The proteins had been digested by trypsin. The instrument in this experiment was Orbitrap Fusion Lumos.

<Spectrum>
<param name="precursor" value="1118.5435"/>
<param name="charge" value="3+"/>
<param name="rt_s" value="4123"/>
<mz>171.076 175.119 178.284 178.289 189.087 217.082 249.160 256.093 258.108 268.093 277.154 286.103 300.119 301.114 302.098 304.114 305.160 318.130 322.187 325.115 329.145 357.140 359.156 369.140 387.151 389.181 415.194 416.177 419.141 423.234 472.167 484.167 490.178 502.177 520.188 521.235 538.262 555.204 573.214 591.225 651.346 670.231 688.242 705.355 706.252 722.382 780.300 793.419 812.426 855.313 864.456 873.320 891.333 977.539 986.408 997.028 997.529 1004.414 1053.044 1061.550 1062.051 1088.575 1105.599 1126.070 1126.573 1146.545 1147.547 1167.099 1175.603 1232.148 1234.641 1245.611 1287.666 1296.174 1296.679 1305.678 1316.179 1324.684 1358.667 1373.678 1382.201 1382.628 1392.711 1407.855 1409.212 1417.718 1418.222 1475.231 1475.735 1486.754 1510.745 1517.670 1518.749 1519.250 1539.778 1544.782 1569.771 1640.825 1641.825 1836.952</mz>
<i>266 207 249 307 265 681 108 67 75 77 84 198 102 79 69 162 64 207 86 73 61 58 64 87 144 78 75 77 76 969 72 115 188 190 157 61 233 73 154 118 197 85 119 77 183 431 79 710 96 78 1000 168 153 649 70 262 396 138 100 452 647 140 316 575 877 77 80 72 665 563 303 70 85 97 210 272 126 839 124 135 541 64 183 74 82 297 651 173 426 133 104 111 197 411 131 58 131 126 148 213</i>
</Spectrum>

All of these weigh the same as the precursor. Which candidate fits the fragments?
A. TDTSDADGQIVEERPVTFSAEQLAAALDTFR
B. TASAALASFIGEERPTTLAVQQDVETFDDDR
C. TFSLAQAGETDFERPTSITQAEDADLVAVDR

A

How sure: firm
Fragment annotation:
y1 175.12
y2 322.19
y3 423.23
y4 538.26
y5 651.35
y6 722.38
y7 793.42
y8 864.46
y9 977.54
y10 1105.60
y11 1234.64
y12 1305.68
y13 1392.71
y14 1539.78
y15 1640.83
y17 1836.95
y18^2 997.03
y19^2 1061.55
y20^2 1126.07
y21^2 1175.60
y22^2 1232.15
y23^2 1296.17
y24^2 1324.68
y25^2 1382.20
y26^2 1417.72
y27^2 1475.23
y28^2 1518.75
b2 217.08
b3 318.13
b5 520.19
b6 591.23
b7 706.25
b9 891.33
b10 1004.41
b14 1517.67
y2-NH3 305.16
y4-NH3 521.24
y6-NH3 705.36
y10-NH3 1088.58
y12-H2O 1287.67
y19-NH3^2 1053.04
y21-NH3^2 1167.10
y24-NH3^2 1316.18
y25-NH3^2 1373.68
y26-NH3^2 1409.21
b3-H2O 300.12
b4-H2O 387.15
b5-H2O 502.18
b6-H2O 573.21
b7-H2O 688.24
b9-H2O 873.32
b10-H2O 986.41
a2 189.09
internal EQ 258.11
internal DTS-H2O 286.10
internal DGQ 301.11
internal DAD 302.10
internal DTS 304.11
internal AEQ 329.15
internal EER 415.19
internal SAEQ 416.18
internal DTSD 419.14
y18^2 iso1 997.53
y19^2 iso1 1062.05
y20^2 iso1 1126.57
y23^2 iso1 1296.68
y26^2 iso1 1418.22
y27^2 iso1 1475.74
y28^2 iso1 1519.25
y15 iso1 1641.83